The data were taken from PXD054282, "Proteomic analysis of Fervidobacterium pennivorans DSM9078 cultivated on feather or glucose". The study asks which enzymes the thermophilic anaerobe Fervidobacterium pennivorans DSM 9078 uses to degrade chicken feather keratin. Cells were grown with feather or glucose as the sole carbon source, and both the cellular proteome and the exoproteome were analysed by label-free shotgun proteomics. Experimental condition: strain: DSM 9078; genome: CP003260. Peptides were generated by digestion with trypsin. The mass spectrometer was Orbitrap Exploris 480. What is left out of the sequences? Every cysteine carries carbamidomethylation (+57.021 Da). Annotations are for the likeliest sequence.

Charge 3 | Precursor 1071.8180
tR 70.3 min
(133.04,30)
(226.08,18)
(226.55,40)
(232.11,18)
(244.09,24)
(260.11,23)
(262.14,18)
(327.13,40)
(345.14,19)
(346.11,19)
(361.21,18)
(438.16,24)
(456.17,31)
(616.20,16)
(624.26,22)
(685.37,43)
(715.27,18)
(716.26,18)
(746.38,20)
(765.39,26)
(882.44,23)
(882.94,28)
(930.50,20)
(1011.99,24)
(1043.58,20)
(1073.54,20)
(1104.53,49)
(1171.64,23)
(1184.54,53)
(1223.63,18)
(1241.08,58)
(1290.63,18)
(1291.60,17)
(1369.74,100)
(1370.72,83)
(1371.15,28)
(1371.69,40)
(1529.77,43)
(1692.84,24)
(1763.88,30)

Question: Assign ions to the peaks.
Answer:
y2 +DK: 262.14
y3 +V: 361.21
y6 +RND: 746.38
y8 +AI: 930.50
y9 +L: 1043.58
y11 +GA: 1171.64
y13 +PT: 1369.74
y13++: 685.37
y14 +C: 1529.77
y14++: 765.39
y15 +Y: 1692.84
y16 +A: 1763.88
y16++: 882.44
y18++ +CV: 1011.99
y20++ +GQ: 1104.53
y21++ +C: 1184.54
y22++ +L: 1241.08
y23++ +V: 1290.63
b2 +EN: 244.09
b3 +T: 345.14
b2-H2O: 226.08
b3-H2O: 327.13
b4-H2O: 456.17
b5-H2O: 616.20
b6-H2O: 715.27
b6-NH3: 716.26
CV-CO internal: 232.11
CV internal: 260.11
immonium C(cam): 133.04
y16++ iso1: 882.94

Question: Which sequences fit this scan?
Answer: ENTECVLCGQCVAYCPTGALAIRNDVDK
Estimated probability: 99%
Could also be: nothing close

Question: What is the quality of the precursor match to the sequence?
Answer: Since the calculated m/z is 1071.8192, the error works out to -1.2 ppm.

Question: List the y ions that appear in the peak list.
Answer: y2, y3, y6, y8, y9, y11, y13, y14, y15, y16, y18, y20, y21, y22 and y23.